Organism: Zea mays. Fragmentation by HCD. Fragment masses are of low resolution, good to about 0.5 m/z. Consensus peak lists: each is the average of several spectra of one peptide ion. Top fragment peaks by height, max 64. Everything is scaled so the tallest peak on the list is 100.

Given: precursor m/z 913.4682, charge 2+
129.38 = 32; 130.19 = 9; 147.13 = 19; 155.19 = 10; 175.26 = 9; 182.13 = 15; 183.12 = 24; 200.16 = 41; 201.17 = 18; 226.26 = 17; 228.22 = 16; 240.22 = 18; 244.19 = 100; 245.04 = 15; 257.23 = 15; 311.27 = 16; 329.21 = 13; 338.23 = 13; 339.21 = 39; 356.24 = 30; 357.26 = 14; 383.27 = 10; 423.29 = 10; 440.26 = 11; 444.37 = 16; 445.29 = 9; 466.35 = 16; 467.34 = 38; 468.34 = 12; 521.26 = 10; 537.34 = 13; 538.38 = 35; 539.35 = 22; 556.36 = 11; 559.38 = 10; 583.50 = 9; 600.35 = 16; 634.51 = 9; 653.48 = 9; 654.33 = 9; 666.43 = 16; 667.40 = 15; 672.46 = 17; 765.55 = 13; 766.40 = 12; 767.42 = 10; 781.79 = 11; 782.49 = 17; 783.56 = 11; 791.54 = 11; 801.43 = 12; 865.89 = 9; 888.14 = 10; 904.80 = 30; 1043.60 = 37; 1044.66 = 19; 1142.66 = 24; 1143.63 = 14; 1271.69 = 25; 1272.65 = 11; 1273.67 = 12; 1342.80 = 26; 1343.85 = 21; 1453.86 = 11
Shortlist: {"QVQQAEVNQELDSIPK": "99%"}
Modified residues: none
Formula: C77H128N22O29
Explained intensity: 59%
Cleavages seen: 13 of 15
Residues whose order the peaks leave open: Q1-V2, N8-Q9
Matched peaks: y2+ 244.19; a2+ 200.16; b3-NH3+ or y3-H2O+ 339.21; b4-NH3+ 467.34; y9+ 1043.60; b5-NH3+ 538.38; parent-H2O++ 904.80; b3+ 356.24; y12+ 1342.80; y11+ 1271.69; y10+ 1142.66; y12+ M+1 1343.85; y1+ 147.13; y9+ M+1 1044.66; y2-H2O+ 226.26; y6+ 672.46; b2+ 228.22; b4-H2O+ 466.35; b6-H2O+ 666.43; y4+ 444.37; y10+ M+1 1143.63; y3+ 357.26; b3-H2O+ 338.23; b5-H2O+ 537.34; y7+ 801.43; b4-NH3+ M+1 468.34; y11+ M+1 1272.65; y5+ 559.38